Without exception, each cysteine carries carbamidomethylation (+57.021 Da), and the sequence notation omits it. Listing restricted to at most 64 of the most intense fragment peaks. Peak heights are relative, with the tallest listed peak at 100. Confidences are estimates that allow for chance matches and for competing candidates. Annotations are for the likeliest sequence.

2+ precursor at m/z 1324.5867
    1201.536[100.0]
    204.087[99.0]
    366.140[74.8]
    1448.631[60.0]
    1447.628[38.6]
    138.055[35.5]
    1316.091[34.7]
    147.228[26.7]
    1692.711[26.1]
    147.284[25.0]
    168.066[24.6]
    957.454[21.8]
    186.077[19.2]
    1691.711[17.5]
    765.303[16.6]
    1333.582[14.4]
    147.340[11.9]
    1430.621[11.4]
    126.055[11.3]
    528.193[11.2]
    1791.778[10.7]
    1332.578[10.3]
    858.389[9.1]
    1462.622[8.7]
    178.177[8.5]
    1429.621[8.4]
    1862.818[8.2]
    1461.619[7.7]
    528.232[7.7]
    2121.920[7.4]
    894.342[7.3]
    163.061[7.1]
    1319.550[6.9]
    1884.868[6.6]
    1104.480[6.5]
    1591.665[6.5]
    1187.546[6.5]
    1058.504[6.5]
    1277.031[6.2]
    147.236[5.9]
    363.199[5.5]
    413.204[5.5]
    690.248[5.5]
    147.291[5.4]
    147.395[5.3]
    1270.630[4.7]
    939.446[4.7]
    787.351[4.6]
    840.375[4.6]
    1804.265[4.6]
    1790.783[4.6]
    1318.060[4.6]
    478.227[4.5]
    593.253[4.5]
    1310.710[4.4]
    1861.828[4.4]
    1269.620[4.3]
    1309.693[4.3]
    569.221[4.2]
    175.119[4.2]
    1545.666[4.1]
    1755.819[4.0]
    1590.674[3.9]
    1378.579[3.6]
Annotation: 175.12 [y(1)] | 363.20 [y(3)] | 478.23 [y(4)] | 593.25 [y(5)] | 765.30 [y(7)] | 894.34 [y(8)] | 1104.48 [y(10)] | 1201.54 [y(11)] | 1332.58 [y(12)] | 1461.62 [y(13)] | 1590.67 [y(14)] | 1691.71 [y(15)] | 1790.78 [y(16)] | 1861.83 [y(17)] | 413.20 [b(4)] | 528.23 [b(5)] | 787.35 [b(8)] | 858.39 [b(9)] | 957.45 [b(10)] | 1058.50 [b(11)] | 1187.55 [b(12)] | 1447.63 [b(14)] | 840.38 [b(9)-H2O] | 939.45 [b(10)-H2O] | 1429.62 [b(14)-H2O] | 1333.58 [y(12) M+1] | 1430.62 [b(14)-H2O M+1] | 1448.63 [b(14) M+1] | 1462.62 [y(13) M+1] | 1591.67 [y(14) M+1] | 1692.71 [y(15) M+1] | 1862.82 [y(17) M+1]
Best candidate: PTVDDTSAAVTEEMPPLEGDDDTSR (prob. 0.99)
Modified residues: none | Elemental formula: C107H170N28O48S | Calculated monoisotopic mass: 2647.1443 Da | Explained intensity: 48% | Bond coverage: 16 of 24 | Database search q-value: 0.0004 | From protein: Heat shock protein HSP 90-alpha (Hsp90aa1, P07901) | Protein positions: 704-728 | Organism: Mus musculus | Order not shown by the fragments: P1-D4, T6-A8, P16-L17, G19-D20, T23-S24

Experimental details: Experimental condition: organism: Mus musculus; material: brain; treatment: sialidase. Proteolysis was carried out with trypsin. MS2 spectra: HCD, acquired on Orbitrap Fusion Lumos.